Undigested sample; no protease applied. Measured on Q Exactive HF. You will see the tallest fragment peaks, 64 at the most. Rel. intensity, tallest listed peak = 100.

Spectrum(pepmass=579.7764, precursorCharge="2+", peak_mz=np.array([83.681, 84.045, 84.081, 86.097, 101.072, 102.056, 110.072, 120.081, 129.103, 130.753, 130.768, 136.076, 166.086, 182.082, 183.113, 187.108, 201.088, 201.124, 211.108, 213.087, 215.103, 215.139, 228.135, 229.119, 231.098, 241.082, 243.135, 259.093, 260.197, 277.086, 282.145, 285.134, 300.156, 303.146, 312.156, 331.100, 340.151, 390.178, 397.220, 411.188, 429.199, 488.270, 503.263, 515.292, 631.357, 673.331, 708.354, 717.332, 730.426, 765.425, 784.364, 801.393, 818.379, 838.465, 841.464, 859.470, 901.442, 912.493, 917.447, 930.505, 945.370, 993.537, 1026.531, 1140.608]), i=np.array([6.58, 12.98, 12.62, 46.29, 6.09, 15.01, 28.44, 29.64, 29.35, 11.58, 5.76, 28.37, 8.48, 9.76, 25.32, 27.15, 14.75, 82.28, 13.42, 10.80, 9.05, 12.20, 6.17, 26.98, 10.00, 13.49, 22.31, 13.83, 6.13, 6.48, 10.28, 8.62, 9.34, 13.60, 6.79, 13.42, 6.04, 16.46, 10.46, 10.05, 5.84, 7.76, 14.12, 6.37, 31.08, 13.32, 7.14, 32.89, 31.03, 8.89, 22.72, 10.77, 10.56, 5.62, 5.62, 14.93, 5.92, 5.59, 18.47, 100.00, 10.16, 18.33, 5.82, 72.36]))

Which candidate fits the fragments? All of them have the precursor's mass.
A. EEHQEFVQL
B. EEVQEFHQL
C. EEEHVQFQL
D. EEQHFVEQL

B, which is EEVQEFHQL. b and y ions with a match: 1 for A, 4 for B, 1 for C and 2 for D.

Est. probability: 99%
Interpreted peaks: E-H2O immonium = 84.045; L/I immonium = 86.097; Q immonium = 101.072; a1 = 102.056; H immonium = 110.072; F immonium = 120.081; a2 = 231.098; b2-H2O = 241.082; y2-NH3 = 243.135; b2 = 259.093; b3-H2O = 340.151; y3 = 397.220; y5 = 673.331; y6-NH3 = 784.364; y6 = 801.393